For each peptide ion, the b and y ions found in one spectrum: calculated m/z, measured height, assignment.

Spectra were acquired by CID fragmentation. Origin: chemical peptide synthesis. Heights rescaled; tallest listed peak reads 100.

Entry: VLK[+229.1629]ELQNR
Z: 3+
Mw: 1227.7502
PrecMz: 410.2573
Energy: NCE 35
x: [508.806,417.220,285.712,530.305,565.348,213.160,350.234,527.827,659.347,175.119,289.162,570.418,330.177,470.805,699.460,265.656]
height: [100,26,14,14,13,11,11,9,9,8,5,5,4,4,3,2]
annotation: ["y6^2","y3","b3^2","y4","y7^2","b2","b4^2","b7^2","y5","y1","y2","b3","y5^2","b6^2","b4","y4^2"]

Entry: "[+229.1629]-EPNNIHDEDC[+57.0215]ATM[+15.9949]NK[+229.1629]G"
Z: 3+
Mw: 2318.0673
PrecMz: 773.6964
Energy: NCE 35
x: [727.314,647.299,797.435,684.351,761.827,525.264,589.786,694.376,547.340,795.423,1026.491,762.833,359.213,467.751,813.357,980.938,570.308,635.784,693.297,866.460,886.875,943.896,934.494,1141.518,433.297,513.749,1385.587,456.266,571.263,1049.521,1270.561,1293.591,398.215,433.734,818.369]
height: [100,74,54,46,46,40,37,31,29,26,26,23,20,20,17,17,14,14,14,14,14,14,11,11,9,9,9,6,6,6,6,6,3,3,3]
annotation: ["b10^2","b9^2","b5","b4","y11^2","b7^2","b8^2","y4","y3","y5","y7","b11^2","b1","b6^2","b12^2","y15^2","b3","y9^2","y10^2","y6","b13^2","b14^2","b6","y8","y2","y7^2","y10","b2","y8^2","b7","y9","b9","y5^2","y6^2","y12^2"]

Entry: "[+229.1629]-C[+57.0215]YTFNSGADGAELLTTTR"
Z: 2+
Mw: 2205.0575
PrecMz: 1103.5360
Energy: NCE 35
x: [961.531,801.380,1245.541,915.423,704.430,654.312,1002.455,1059.477,1076.558,1204.617,1291.649,1405.692,390.201,553.264,904.510,1130.514,1302.562,1502.642,1552.760,1653.808,1816.871,1147.595,1373.599,1615.726,1728.810]
height: [100,65,65,27,15,12,12,12,12,12,12,12,8,8,8,8,8,8,8,8,8,4,4,4,4]
annotation: ["y9","b4","b9","b5","y6","b3","b6","b7","y10","y12","y13","y14","b1","b2","y8","b8","b10","b12","y15","y16","y17","y11","b11","b13","b14"]

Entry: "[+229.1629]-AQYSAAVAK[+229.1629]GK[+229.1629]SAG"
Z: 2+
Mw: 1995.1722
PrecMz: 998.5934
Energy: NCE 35
x: [920.504,882.043,1076.683,821.435,961.077,925.559,648.388,750.398,679.361,1175.751,1246.788,1404.858,1317.825,848.493,1348.799,1405.820,1005.646,429.266,1567.921,592.329,702.932,591.366,674.903,784.464,659.416,301.207,588.379,1695.979,538.845,623.898]
height: [100,81,65,46,44,38,32,31,29,29,28,27,25,23,21,18,17,15,14,13,12,10,10,10,6,5,5,5,4,4]
annotation: ["b7","b11^2","y7","b6","b13^2","b12^2","y5","b5","b4","y8","y9","y11","y10","y13^2","b9","b10","y6","b2","y12","b3","y11^2","y4","b9^2","y12^2","y10^2","b1","y8^2","y13","y7^2","y9^2"]

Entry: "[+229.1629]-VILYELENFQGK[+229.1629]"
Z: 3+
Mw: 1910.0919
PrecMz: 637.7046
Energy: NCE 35
x: [433.297,561.356,376.276,847.513,960.597,555.407,411.737,1089.639,354.716,708.424,1203.682,718.470,822.467,281.182,476.258,442.323,532.801,1350.751,329.239,951.510,597.322]
height: [100,62,20,19,14,13,11,11,9,9,9,8,8,7,5,3,3,3,2,2,1]
annotation: ["y2","y3","y1","b5","b6","b3","y5^2","b7","y4^2","y4","b8","b4","y5","y3^2","y6^2","b2","y7^2","b9","b1","y6","y8^2"]

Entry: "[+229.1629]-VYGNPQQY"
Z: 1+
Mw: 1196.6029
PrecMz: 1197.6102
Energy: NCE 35
x: [663.366,1016.536,888.478,492.302,549.323,869.379,535.251,760.419,649.294]
height: [100,75,36,16,12,11,10,8,2]
annotation: ["b4","b7","b6","b2","b3","y7","y4","b5","y5"]

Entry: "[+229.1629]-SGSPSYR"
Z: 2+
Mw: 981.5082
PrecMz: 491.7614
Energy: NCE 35
x: [645.341,461.256,808.404,175.119,666.321,522.267,317.202,338.182,374.224,609.299,261.637,425.214,558.308,333.664,305.153]
height: [100,83,77,38,32,17,12,11,9,9,4,3,3,2,1]
annotation: ["b5","b3","b6","y1","y6","y4","b1","y2","b2","y5","y4^2","y3","b4","y6^2","y5^2"]

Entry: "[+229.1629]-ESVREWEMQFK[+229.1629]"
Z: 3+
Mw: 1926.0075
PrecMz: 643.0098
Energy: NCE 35
x: [523.344,573.293,782.443,376.276,702.843,651.403,359.213,776.377,415.732,446.245,741.392,545.313,351.211,911.486,508.772,1097.565,1145.579,1226.608,1404.678,613.807,691.858,701.414,784.908,830.457,1276.619,391.725,456.247,549.286,1016.536]
height: [100,90,90,63,56,32,24,24,22,22,22,20,17,17,15,15,10,10,7,5,5,5,5,5,5,2,2,2,2]
annotation: ["y2","b7^2","y4","y1","b9^2","y3","b1","b10^2","b5^2","b2","y9^2","b3","b4^2","y5","b6^2","y6","b7","y7","b9","y7^2","y8^2","b4","y10^2","b5","b8","y4^2","y5^2","y6^2","b6"]

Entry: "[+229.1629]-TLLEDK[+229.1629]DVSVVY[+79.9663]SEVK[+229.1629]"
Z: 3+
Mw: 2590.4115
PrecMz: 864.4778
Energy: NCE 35
x: [637.374,801.456,895.989,779.958,829.492,686.429,730.424,376.276,1219.617,1033.517,691.419,1318.686,934.448,475.344,1108.579,1132.585,953.502,717.360,1059.045,951.007,557.386,579.860,444.302,604.387,331.218,1131.108,1074.566,659.846,1273.740,1372.809,610.312,994.523,1158.714,1433.713,302.697,346.213,517.262,1459.841,1558.909,1657.978]
height: [100,93,68,59,56,52,47,42,34,31,27,27,26,23,21,21,19,17,16,14,12,12,10,10,8,8,6,4,4,4,3,3,3,3,2,2,2,2,1,1]
annotation: ["b7^2","b5","y11^2","b10^2","b11^2","b4","b9^2","y1","y8","y6","y4","y9","y5","y2","b15^2","y7","y12^2","y10^2","b14^2","b12^2","b3","b6^2","b2","y3","b1","y15^2","y14^2","y9^2","b7","b8","y8^2","b13^2","b6","y10","y3^2","y4^2","y6^2","b9","b10","b11"]

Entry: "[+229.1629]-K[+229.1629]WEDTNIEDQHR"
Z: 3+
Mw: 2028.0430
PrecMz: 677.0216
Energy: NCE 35
x: [509.292,795.414,440.236,1012.481,616.837,859.443,927.973,451.779,737.901,555.263,684.306,1127.508,387.257,559.816,294.218,797.390,911.433,587.428,1017.577,312.178,628.779,773.507,902.550,1256.550,1442.630,564.257]
height: [100,88,70,36,33,30,21,20,18,16,8,8,7,7,5,5,5,4,4,3,3,3,3,3,3,1]
annotation: ["b4^2","b9^2","y3","y8","b6^2","b10^2","b11^2","b3^2","b8^2","y4","y5","y9","b2^2","b5^2","b1^2","y6","y7","b1","b4","y2","y10^2","b2","b3","y10","y11","y9^2"]

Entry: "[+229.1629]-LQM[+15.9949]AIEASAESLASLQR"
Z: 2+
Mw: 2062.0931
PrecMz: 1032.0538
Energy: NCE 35
x: [1132.596,1261.638,774.447,471.313,802.469,931.512,974.527,1002.549,1061.559,1374.722,1445.759,343.254,903.489,1289.661]
height: [100,100,75,50,50,50,50,50,50,50,50,25,25,25]
annotation: ["y11","y12","y7","b2","b5","b6","y9","b7","y10","y13","y14","b1","y8","b10"]

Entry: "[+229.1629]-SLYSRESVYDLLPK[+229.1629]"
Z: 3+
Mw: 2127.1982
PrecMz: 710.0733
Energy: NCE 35
x: [473.328,715.362,828.446,771.904,699.497,376.276,657.848,814.524,977.587,593.350,646.869,586.413,526.782,576.317,680.382,836.483,849.967,876.972,906.509,317.202,418.745,430.286,483.266,1655.884,489.297,1429.716,237.168,768.435,1542.800,582.347,1076.655,1151.626]
height: [100,74,62,57,32,17,11,11,11,10,10,9,8,8,7,5,5,5,5,4,4,4,4,4,3,3,2,2,2,1,1,1]
annotation: ["y2","b10^2","b12^2","b11^2","y4","y1","b9^2","y5","y6","b3","y9^2","y3","b7^2","b8^2","b4","b5","y12^2","b13^2","y13^2","b1","b5^2","b2","b6^2","b12","y6^2","b10","y2^2","y11^2","b11","y8^2","y7","b8"]